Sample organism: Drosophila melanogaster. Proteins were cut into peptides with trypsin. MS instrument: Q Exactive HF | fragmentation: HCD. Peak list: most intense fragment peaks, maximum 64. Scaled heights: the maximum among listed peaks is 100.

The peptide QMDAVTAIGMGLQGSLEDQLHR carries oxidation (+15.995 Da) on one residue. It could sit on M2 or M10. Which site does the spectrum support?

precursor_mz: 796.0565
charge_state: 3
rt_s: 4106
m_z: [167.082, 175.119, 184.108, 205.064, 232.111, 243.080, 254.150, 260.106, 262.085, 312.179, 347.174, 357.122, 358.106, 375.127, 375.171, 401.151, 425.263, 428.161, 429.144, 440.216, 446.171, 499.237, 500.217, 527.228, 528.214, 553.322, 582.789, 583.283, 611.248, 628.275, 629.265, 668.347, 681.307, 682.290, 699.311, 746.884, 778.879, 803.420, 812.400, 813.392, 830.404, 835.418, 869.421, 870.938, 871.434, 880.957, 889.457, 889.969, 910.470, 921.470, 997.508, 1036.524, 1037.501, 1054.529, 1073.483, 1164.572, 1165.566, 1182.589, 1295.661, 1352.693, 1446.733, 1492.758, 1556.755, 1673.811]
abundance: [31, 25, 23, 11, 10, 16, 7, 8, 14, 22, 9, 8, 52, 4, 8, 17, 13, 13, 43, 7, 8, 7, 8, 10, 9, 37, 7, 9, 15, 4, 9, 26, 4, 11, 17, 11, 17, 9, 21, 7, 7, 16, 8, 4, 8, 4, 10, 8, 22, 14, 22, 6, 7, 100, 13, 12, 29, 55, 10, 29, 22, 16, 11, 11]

The site is M10, that is, QMDAVTAIGM[+15.9949]GLQGSLEDQLHR. M10 accounts for y14++ at 778.879, y15++ at 835.418 and y17++ at 921.470, which M2 cannot do.

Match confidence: high, 99%
Peak labels: y1 = 175.119 | y2 = 312.179 | y3 = 425.263 | y4 = 553.322 | y5 = 668.347 | y7 = 910.470 | y8 = 997.508 | y9 = 1054.529 | y10 = 1182.589 | y11 = 1295.661 | y12 = 1352.693 | y14 = 1556.755 | y14++ = 778.879 | y15++ = 835.418 | y16++ = 870.938 | y17++ = 921.470 | b2 = 260.106 | b4 = 446.171 | b8 = 830.404 | y9-H2O = 1036.524 | y9-NH3 = 1037.501 | y10-H2O = 1164.572 | y10-NH3 = 1165.566 | y10-H2O++ = 582.789 | y10-NH3++ = 583.283 | y14-CH4SO = 1492.758 | y14-CH4SO++ = 746.884 | y15-CH4SO++ = 803.420 | b2-NH3 = 243.080 | b3-H2O = 357.122 | b3-NH3 = 358.106 | b4-H2O = 428.161 | b4-NH3 = 429.144 | b5-H2O = 527.228 | b5-NH3 = 528.214 | b6-H2O = 628.275 | b6-NH3 = 629.265 | b7-H2O = 699.311 | b8-H2O = 812.400 | b9-H2O = 869.421 | b11-H2O = 1073.483 | a2 = 232.111 | int GM[+15.9949] = 205.064 | int GM[+15.9949]G = 262.085 | int IGM[+15.9949]G = 375.171 | y16++ 13C = 871.434